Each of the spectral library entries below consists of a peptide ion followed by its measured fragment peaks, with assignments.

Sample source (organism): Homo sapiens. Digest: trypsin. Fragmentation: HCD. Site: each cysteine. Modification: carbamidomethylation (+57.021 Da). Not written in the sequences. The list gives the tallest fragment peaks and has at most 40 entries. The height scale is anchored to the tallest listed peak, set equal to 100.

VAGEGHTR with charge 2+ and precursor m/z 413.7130
100.08 12
101.07 10
110.07 35 H immonium
112.09 10 R-17 immonium
120.08 17
129.10 39
130.09 18
136.08 22
143.12 63 a2
145.10 12
147.11 36
155.08 19
158.06 10
158.09 12 y1-17
171.08 10
171.11 35 b2
175.12 69 y1
187.14 32
210.03 18
215.14 11
217.13 21
244.17 19
245.13 60
268.16 14
273.12 17
288.20 16
301.19 20
328.66 29 y6^2+
364.18 46 y7^2+
404.71 14 precursor-18^2+
425.26 18
470.25 37 y4
553.32 44
599.29 11 y5
610.33 17
611.32 22
656.31 100 y6
727.35 71 y7
728.37 43
729.39 12
Chance of being right: 99%